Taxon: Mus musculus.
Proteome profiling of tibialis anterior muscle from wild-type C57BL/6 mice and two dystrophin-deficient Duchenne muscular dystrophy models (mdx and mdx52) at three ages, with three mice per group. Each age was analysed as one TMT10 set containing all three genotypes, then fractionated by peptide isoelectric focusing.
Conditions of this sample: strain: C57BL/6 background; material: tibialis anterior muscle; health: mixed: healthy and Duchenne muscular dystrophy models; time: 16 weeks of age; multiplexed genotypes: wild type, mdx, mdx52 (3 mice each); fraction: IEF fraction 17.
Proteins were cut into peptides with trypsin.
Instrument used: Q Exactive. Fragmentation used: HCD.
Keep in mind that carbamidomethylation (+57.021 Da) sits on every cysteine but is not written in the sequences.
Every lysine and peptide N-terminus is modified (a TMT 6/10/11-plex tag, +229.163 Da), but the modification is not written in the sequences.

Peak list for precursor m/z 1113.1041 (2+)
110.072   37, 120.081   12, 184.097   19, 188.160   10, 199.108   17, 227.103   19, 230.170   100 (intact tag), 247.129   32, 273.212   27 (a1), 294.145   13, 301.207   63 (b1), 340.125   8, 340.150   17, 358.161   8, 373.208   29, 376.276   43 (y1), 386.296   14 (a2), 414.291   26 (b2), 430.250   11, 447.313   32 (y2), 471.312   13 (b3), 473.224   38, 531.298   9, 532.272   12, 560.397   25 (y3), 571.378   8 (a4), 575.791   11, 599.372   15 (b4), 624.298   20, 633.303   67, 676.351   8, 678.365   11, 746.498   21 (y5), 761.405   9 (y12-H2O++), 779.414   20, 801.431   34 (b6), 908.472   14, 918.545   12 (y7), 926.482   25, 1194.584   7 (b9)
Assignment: AIGQSDYTEIGDSVLAK (firm, 99%)
Calculated mass: 2224.1993 Da; Backbone bonds with an ion: 11 of 16; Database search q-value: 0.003; Protein's organism: Mus musculus; Residues the ladder does not order: S5-D6, Y7-E9, G11-D12, S13-V14